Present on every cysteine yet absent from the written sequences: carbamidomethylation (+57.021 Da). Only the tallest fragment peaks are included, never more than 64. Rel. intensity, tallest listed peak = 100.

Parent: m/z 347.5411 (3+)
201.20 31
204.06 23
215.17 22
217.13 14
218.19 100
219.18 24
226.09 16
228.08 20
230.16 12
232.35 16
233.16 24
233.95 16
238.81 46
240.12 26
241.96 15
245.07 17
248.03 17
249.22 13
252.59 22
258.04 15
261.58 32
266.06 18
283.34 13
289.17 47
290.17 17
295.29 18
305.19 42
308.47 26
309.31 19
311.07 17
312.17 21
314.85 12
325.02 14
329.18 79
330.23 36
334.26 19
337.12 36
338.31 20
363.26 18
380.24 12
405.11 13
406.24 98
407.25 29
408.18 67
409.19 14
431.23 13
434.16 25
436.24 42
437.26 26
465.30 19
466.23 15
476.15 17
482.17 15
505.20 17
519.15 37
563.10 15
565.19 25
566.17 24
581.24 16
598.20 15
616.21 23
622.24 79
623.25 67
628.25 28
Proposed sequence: QKPAPLTSAK
Match probability: 0.95
Other possibilities: none in contention
Modified residues: none | Theoretical neutral mass: 1039.6026 Da | Precursor mass error: -1.1 ppm | Cleavages seen: 4 of 9 | Protein: Probable 3-hydroxyacyl-CoA dehydrogenase (fadN, O32178)
Peaks accounted for:
* 218.19 = y2
* 305.19 = y3
* 406.24 = y4
* 519.15 = y5
* 261.58 = b5^2+

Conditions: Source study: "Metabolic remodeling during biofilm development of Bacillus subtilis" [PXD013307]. Organism of origin: Bacillus subtilis subsp. subtilis NCIB 3610 = ATCC 6051 = DSM 10. Sample details: strain: NCIB 3610; material: pellicle biofilm cells; time: 28 h. Protein digestion was performed with trypsin. Note that fragmentation was by HCD. Low-resolution MS/MS; allow 0.5 m/z on fragment masses.